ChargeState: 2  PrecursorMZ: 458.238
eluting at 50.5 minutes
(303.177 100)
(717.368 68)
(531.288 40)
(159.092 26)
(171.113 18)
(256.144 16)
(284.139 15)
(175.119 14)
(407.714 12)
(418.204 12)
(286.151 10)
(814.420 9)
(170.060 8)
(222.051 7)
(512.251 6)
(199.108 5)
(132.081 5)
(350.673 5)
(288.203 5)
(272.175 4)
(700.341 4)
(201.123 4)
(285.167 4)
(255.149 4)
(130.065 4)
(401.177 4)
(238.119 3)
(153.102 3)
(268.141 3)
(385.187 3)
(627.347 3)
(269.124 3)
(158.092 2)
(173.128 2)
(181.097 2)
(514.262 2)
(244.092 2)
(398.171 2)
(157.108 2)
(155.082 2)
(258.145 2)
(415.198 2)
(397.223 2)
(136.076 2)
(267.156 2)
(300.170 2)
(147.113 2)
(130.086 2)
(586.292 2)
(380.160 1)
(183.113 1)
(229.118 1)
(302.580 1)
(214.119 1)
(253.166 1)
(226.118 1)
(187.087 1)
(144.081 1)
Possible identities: {"TPWLDQR": "99%"}
Mods: none
Chemical formula: C41H62N12O12
Backbone bonds with an ion: 6 of 6
Source protein: Peptidyl-prolyl cis-trans isomerase (KK1_008268, A0A151U8E3)
Species: Cajanus cajan
Measured neutral mass: 914.461 Da
Stretches of unproven order: none
Assignments:
* 157.108 = y1-H2O
* 158.092 = y1-NH3
* 159.092 = immonium W
* 171.113 = a2
* 175.119 = y1
* 181.097 = b2-H2O
* 199.108 = b2
* 201.123 = int. LD-CO
* 229.118 = int. LD
* 244.092 = int. DQ
* 256.144 = int. PW-CO
* 272.175 = int. WL-CO
* 284.139 = int. PW
* 285.167 = y2-H2O
* 286.151 = y2-NH3
* 300.170 = int. WL
* 303.177 = y2
* 350.673 = y5-NH3 2+
* 385.187 = b3
* 397.223 = int. PWL
* 401.177 = y3-NH3
* 407.714 = y6 2+
* 415.198 = int. WLD
* 418.204 = y3
* 512.251 = int. PWLD
* 514.262 = y4-NH3
* 531.288 = y4
* 700.341 = y5-NH3
* 717.368 = y5
* 814.420 = y6

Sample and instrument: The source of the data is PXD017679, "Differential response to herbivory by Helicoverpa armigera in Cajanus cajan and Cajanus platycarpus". Source species: Cajanus cajan. Proteins were digested with trypsin. Measured on Q Exactive HF.